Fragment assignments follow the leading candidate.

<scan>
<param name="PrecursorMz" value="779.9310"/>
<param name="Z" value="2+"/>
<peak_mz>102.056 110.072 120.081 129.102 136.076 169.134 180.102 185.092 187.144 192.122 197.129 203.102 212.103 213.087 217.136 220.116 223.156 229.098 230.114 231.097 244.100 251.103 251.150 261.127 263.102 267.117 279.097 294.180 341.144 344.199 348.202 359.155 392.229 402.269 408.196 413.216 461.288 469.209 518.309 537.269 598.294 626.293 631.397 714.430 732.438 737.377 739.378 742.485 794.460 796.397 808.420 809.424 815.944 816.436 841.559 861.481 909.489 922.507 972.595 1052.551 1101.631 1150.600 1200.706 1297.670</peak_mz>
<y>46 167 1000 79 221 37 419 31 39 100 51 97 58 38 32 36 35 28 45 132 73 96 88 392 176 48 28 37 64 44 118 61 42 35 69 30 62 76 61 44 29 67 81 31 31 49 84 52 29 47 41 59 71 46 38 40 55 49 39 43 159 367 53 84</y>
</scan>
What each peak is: no assignments
Possible peptides: unknown
Measured neutral mass: 1557.847 Da

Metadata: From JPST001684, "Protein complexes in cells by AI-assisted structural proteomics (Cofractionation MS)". Organism(s): Bacillus subtilis subsp. subtilis str. 168. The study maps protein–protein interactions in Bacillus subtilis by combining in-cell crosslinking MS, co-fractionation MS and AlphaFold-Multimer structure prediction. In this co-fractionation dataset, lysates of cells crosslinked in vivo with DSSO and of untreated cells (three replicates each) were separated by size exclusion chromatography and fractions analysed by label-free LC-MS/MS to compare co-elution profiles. The sample: strain: 168. Digestion of the proteins employed trypsin. Recorded on Q Exactive.